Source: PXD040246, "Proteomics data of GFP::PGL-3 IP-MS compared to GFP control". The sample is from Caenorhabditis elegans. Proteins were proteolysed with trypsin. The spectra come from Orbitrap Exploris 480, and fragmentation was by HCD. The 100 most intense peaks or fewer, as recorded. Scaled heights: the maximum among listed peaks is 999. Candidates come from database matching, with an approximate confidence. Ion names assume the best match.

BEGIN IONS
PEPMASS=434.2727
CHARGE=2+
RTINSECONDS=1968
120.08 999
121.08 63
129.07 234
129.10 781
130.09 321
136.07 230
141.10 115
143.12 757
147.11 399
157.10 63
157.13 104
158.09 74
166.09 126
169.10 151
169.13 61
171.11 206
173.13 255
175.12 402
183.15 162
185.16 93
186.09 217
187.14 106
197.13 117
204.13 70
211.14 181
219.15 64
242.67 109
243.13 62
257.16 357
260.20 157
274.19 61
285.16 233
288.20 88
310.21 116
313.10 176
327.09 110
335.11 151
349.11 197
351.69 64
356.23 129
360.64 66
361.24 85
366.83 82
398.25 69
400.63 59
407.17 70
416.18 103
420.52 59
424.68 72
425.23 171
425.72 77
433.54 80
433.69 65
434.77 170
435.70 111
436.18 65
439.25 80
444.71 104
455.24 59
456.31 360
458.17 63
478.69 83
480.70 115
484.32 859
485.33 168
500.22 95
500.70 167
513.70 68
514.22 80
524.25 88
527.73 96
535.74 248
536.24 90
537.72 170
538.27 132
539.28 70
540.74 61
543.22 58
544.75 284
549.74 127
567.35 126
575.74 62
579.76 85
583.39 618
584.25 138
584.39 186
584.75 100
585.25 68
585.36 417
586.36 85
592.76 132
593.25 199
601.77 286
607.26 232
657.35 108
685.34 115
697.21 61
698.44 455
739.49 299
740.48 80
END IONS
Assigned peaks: y1 +R (175.12), y2 +V (274.19), y4 +PL (484.32), y4^2 (242.67), y5 +V (583.39), b2 +GA (129.07), b3 +G (186.09), b4 +V (285.16), y2-NH3 (257.16), a3 (158.09), int VPL (310.21), y4 13C (485.33), y5 13C (584.39)
Suggested sequence: GAGVVPLVR - 99%
Monoisotopic mass: 866.5338 Da | Explained intensity: 21% | Bonds covered: 6 of 8 | Protein match: OCIA domain-containing protein (CELE_F48C1.6, O01572) | Organism: Caenorhabditis elegans | Observed mass: 866.531 Da | Order not fixed by the main ion series: G1-A2, P6-L7